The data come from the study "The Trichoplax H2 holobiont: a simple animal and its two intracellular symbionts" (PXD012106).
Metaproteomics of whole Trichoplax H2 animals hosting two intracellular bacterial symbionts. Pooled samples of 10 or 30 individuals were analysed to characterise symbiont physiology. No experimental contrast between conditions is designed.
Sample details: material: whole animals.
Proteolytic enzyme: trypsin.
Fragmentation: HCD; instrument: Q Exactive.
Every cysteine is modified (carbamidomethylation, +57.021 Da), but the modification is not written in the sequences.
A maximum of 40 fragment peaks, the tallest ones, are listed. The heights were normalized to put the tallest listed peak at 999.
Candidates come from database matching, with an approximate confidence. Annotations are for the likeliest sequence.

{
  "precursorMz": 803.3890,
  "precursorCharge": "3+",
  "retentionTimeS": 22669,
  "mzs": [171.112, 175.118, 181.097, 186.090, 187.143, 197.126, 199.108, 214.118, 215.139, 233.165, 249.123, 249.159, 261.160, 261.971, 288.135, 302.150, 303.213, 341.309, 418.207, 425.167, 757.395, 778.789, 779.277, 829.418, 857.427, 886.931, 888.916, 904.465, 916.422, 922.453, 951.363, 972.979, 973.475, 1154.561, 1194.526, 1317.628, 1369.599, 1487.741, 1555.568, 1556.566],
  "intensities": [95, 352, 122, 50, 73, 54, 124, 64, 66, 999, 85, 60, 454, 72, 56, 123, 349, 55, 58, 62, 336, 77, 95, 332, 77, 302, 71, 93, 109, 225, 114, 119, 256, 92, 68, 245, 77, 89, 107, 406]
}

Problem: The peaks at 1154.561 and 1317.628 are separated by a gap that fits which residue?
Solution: Measured gap 163.067 versus residue mass 163.063: a match to tyrosine (Y).

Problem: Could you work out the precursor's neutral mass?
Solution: Using (m/z − 1.00728) × 3, the mass is 2407.145 Da.

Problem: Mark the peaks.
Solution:
y_1 +R: 175.118
y_3 +NE: 418.207
y_6 +PNK: 757.395
y_7 +F: 904.465
y_9 +SY: 1154.561
y_10 +Y: 1317.628
y_12 +GI: 1487.741
y_14(2+) +GL: 829.418
y_15(2+) +N(deam): 886.931
y_16(2+) +A: 922.453
y_17(2+) +T: 972.979
y_17(2+) isotope: 973.475

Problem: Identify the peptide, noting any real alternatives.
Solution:
* SATGFTAN(deam)GLGIYSYFPNKNER: confident

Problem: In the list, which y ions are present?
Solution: y1, y3, y6, y7, y9, y10, y12, y14, y15, y16 and y17.